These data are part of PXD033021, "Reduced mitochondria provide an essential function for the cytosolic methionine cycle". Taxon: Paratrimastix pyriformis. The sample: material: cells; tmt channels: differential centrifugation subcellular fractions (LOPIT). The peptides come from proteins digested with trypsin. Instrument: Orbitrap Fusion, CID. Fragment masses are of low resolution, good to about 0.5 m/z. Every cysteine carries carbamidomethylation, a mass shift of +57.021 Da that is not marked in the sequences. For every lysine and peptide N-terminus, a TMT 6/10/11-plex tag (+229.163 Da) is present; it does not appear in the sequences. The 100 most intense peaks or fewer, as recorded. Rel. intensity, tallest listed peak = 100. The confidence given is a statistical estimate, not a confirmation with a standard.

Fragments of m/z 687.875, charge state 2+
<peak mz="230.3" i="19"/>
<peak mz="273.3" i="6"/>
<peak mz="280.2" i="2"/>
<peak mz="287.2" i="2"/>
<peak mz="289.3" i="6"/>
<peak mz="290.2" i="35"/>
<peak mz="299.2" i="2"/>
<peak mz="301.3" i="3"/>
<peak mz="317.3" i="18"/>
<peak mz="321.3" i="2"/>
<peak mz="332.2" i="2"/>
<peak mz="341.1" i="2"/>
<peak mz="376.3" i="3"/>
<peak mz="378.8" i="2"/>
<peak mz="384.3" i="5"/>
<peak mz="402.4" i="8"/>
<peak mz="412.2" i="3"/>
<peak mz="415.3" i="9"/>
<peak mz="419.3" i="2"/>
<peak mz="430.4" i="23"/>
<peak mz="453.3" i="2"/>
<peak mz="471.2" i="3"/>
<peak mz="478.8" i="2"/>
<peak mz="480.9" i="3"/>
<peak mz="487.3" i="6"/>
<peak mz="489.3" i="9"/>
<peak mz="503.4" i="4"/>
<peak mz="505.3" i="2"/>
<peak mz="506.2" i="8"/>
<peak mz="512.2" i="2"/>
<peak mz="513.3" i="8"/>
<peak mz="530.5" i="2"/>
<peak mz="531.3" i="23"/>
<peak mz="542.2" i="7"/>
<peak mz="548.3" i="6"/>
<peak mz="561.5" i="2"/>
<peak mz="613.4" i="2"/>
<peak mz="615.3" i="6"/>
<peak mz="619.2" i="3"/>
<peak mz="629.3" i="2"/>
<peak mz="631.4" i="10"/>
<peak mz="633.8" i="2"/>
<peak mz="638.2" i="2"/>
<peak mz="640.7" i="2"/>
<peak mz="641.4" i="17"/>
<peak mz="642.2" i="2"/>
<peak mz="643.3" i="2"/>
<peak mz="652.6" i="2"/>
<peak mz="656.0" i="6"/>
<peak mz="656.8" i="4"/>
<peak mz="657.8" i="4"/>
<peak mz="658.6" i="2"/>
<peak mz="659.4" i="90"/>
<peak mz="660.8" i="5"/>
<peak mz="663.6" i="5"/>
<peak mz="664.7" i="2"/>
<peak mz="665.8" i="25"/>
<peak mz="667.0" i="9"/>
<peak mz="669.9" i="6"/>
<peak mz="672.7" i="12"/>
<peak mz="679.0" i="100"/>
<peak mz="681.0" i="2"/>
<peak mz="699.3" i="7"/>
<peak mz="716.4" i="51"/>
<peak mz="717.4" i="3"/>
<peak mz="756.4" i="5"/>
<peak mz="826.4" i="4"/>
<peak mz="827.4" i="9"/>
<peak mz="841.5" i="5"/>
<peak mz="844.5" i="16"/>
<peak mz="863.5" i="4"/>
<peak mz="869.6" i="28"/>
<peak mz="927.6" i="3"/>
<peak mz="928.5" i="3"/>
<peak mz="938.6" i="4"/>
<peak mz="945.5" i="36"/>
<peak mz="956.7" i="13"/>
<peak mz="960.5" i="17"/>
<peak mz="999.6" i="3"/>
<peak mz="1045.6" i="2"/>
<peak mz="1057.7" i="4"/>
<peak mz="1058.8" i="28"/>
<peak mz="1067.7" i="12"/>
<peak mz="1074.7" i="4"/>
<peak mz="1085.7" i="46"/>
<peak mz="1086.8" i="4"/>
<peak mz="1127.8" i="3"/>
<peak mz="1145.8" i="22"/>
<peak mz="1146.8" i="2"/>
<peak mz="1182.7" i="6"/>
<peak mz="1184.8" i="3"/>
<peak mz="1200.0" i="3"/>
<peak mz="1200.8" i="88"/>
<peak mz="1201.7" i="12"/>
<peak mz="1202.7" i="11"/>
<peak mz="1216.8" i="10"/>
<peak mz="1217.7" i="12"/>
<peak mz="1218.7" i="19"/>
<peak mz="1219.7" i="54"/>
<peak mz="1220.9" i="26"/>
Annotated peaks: [(290.2, "y2"), (419.3, "y3"), (506.2, "y4"), (716.4, "y6"), (844.5, "y7"), (945.5, "y8"), (1058.8, "y9"), (317.3, "b1"), (430.4, "b2"), (531.3, "b3"), (659.4, "b4"), (756.4, "b5"), (869.6, "b6"), (956.7, "b7"), (1085.7, "b8"), (1200.8, "b9"), (273.3, "y2-NH3"), (489.3, "y4-NH3"), (927.6, "y8-H2O"), (928.5, "y8-NH3"), (513.3, "b3-H2O"), (641.4, "b4-H2O"), (938.6, "b7-H2O"), (1067.7, "b8-H2O"), (1182.7, "b9-H2O"), (289.3, "a1"), (402.4, "a2"), (503.4, "a3"), (631.4, "a4"), (1057.7, "a8"), (679.0, "parent-H2O²⁺"), (642.2, "b4-H2O isotope"), (717.4, "y6 isotope"), (1086.8, "b8 isotope"), (1201.7, "b9 isotope")]
Rank 1: SLTQPLSEDR, probability 0.99
PTMs: only the fixed ones
Elemental formula: C55[13C]4H100N15[15N]O21
Theoretical neutral mass: 1373.7353 Da
Share of listed intensity explained: 64%
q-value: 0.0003
Organism: Paratrimastix pyriformis
Precursor neutral mass: 1373.735 Da
Order not shown by the fragments: none